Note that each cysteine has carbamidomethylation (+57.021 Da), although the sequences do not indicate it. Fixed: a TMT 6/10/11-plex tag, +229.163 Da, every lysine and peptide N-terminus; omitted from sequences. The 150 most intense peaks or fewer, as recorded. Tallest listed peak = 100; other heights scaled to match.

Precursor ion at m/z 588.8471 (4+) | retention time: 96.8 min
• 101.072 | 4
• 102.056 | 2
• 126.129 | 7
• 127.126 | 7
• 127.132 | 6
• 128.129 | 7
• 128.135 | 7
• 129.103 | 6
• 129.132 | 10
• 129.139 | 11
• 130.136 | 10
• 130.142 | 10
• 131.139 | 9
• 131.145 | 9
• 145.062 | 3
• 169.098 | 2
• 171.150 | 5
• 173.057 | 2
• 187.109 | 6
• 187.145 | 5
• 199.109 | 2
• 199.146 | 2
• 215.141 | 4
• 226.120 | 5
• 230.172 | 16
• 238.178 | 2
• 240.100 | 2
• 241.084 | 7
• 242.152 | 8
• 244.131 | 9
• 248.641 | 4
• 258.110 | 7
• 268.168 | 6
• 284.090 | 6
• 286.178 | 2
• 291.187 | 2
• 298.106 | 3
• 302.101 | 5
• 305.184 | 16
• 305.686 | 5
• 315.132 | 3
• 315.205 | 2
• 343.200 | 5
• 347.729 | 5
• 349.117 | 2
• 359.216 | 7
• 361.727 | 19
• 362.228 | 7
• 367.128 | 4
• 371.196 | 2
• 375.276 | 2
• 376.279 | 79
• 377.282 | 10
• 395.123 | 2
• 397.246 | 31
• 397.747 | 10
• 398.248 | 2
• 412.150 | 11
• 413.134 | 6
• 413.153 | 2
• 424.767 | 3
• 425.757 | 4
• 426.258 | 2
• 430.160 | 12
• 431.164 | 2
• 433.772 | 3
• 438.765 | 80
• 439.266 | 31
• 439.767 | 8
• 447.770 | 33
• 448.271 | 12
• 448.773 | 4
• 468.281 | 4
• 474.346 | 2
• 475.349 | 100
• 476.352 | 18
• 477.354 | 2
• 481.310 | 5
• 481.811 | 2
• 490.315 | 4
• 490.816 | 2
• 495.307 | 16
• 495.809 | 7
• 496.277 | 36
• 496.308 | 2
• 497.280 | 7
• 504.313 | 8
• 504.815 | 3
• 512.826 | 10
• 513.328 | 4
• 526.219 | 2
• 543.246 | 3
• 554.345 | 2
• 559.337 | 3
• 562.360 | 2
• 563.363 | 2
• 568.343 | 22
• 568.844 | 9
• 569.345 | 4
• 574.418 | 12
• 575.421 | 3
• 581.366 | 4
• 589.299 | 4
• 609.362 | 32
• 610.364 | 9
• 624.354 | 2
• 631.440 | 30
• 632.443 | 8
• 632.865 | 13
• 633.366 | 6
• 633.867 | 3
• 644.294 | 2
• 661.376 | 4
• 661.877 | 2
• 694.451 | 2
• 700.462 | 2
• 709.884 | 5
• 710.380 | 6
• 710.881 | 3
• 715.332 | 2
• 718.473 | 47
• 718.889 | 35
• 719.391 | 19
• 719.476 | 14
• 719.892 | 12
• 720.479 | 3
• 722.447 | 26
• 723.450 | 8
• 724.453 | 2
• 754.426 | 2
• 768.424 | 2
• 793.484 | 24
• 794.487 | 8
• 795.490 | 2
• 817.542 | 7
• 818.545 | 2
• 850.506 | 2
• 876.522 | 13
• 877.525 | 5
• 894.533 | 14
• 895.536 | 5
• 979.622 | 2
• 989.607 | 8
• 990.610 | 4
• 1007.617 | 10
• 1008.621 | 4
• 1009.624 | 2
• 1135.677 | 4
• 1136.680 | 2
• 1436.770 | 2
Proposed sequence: EHLLATLQEGDVVSGVVK
Assignment confidence: confident
Elemental formula: C99[13C]8H180N24[15N]2O32
Monoisotopic mass: 2351.3466 Da
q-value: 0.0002
Protein match: 4-hydroxy-3-methylbut-2-enyl diphosphate reductase (ispH, B8G2Q3)
Taxon: Desulfitobacterium hafniense
Measured neutral mass: 2351.359 Da
Labelled peaks:
475.349  y2
438.765  b6-H2O^2
376.279  y1
718.473  y5
496.277  b2
718.889  b11^2
447.770  b6^2
609.362  b3
439.266  b6-H2O^2+i
397.246  b5^2
631.440  y4
722.447  b4
793.484  b5
568.343  b8^2
361.727  b4^2
719.391  b11^2+i
476.352  y2+i
495.307  b7-H2O^2
305.184  b3^2
230.172  whole tag
719.476  y5+i
894.533  b6
876.522  b6-H2O
632.865  b9^2
448.271  b6^2+i
574.418  y3
719.892  b11^2+2i
430.160  int QEGD
129.139  reporter ion
377.282  y1+i
129.132  reporter ion
130.142  reporter ion
397.747  b5^2+i
1007.617  b7
130.136  reporter ion
131.145  reporter ion
131.139  reporter ion
568.844  b8^2+i
244.131  int VSG
610.364  b3+i
723.450  b4+i
989.607  b7-H2O
794.487  b5+i
632.443  y4+i
242.152  int LQ
504.313  b7^2
439.767  b6-H2O^2+2i
126.129  reporter ion
128.129  reporter ion
128.135  reporter ion
127.126  reporter ion
359.216  b1
817.542  y6
497.280  b2+i
258.110  int QE
495.809  b7-H2O^2+i
362.228  b4^2+i
284.090  int EGD-H2O
127.132  reporter ion
268.168  int LAT-H2O
633.366  b9^2+i
710.380  b11-NH3^2
187.109  int VS
226.120  int VSG-H2O
895.536  b6+i
877.525  b6-H2O+i
302.101  int EGD
343.200  int TLQ
187.145  int TL-CO
709.884  b11-H2O^2
171.150  int VV-CO
305.686  b3^2+i
1008.621  b7+i
581.366  a3
569.345  b8^2+2i
248.641  b2^2
990.610  b7-H2O+i
101.072  Q immonium
1135.677  b8
468.281  a2
448.773  b6^2+2i
661.376  b10^2
215.141  int TL
315.132  int QEG
559.337  b8-H2O^2
710.881  b11-NH3^2+i
504.815  b7^2+i
575.421  y3+i
720.479  y5+2i
145.062  int SG
633.867  b9^2+2i
286.178  int LAT
477.354  y2+2i
371.196  int LQE
169.098  int VS-H2O
1436.770  b11
818.545  y6+i
768.424  b12^2
496.308  b7-H2O^2+2i
700.462  y5-H2O
795.490  b5+2i
431.164  int QEGD+i
102.056  E immonium
694.451  a4
398.248  b5^2+2i
661.877  b10^2+i
624.354  b9-NH3^2
238.178  y2^2
1136.680  b8+i
173.057  int GD
199.146  int VV
724.453  b4+2i
240.100  int QE-H2O
979.622  a7
1009.624  b7+2i

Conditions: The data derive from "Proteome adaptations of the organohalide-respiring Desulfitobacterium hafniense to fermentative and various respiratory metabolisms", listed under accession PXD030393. The sample was sourced from Desulfitobacterium hafniense DCB-2. enzyme=trypsin. Measured on Orbitrap Fusion Lumos (HCD).